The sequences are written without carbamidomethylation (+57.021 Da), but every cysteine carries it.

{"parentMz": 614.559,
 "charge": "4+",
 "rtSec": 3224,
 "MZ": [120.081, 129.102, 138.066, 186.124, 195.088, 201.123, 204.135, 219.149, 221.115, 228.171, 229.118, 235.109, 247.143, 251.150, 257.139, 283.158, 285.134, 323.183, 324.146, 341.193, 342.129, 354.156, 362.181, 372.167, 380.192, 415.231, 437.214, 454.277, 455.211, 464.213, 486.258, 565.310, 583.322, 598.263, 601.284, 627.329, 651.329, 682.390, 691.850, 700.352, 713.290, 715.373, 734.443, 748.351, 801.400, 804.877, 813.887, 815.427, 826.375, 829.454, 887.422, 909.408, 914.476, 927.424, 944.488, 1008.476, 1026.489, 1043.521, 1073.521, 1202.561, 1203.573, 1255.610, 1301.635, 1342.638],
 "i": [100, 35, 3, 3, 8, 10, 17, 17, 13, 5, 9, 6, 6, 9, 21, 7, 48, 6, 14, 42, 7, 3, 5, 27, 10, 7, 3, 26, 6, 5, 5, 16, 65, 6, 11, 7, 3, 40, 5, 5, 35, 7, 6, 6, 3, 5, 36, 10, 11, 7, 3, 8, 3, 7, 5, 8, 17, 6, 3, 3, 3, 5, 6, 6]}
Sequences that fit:
1. HFSPEDLTVKVQ(deam)EDFVEIHGK 0.99
Elemental formula: C111H167N27O36
Calculated mass: 2454.2067 Da
Share of listed intensity explained: 91%
Bonds covered: 17 of 20
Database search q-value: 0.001
Protein: Alpha-crystallin A chain (CRYAA, P02470)
Protein's organism: Bos taurus
Measured neutral mass: 2454.207 Da
Residues whose order the peaks leave open: H1-F2, P4-E5, G20-K21
Fragment annotation:
m/z 204.135: y2
m/z 341.193: y3
m/z 454.277: y4
m/z 583.322: y5
m/z 682.390: y6
m/z 829.454: y7
m/z 415.231: y7^2+
m/z 944.488: y8
m/z 1073.521: y9
m/z 1202.561: y10
m/z 1301.635: y11
m/z 651.329: y11^2+
m/z 715.373: y12^2+
m/z 815.427: y14^2+
m/z 285.134: b2
m/z 372.167: b3
m/z 598.263: b5
m/z 713.290: b6
m/z 826.375: b7
m/z 927.424: b8
m/z 464.213: b8^2+
m/z 1026.489: b9
m/z 627.329: b11^2+
m/z 691.850: b12^2+
m/z 813.887: b14^2+
m/z 887.422: b15^2+
m/z 129.102: y1-18
m/z 186.124: y2-18
m/z 323.183: y3-18
m/z 565.310: y5-18
m/z 283.158: y5-18^2+
m/z 354.156: b3-18
m/z 909.408: b8-18
m/z 455.211: b8-18^2+
m/z 1008.476: b9-18
m/z 804.877: b14-18^2+
m/z 257.139: a2
m/z 195.088: int. HG
m/z 201.123: int. TV
m/z 219.149: int. FV-28
m/z 228.171: int. VK
m/z 229.118: int. DL
m/z 235.109: int. FS
m/z 247.143: int. FV
m/z 251.150: int. IH
m/z 342.129: int. PED
m/z 362.181: int. EIH-18
m/z 380.192: int. EIH
m/z 437.214: int. EIHG
m/z 486.258: int. KVQ(deam)E
m/z 120.081: Imm-F
m/z 1203.573: y10 isotope

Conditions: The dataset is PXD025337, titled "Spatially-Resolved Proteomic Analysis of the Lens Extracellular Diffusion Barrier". This sample is of Bos taurus origin. Sample conditions: material: lens cortex (laser capture microdissected). Enzyme: trypsin. MS2 spectra: HCD, acquired on Q Exactive Plus.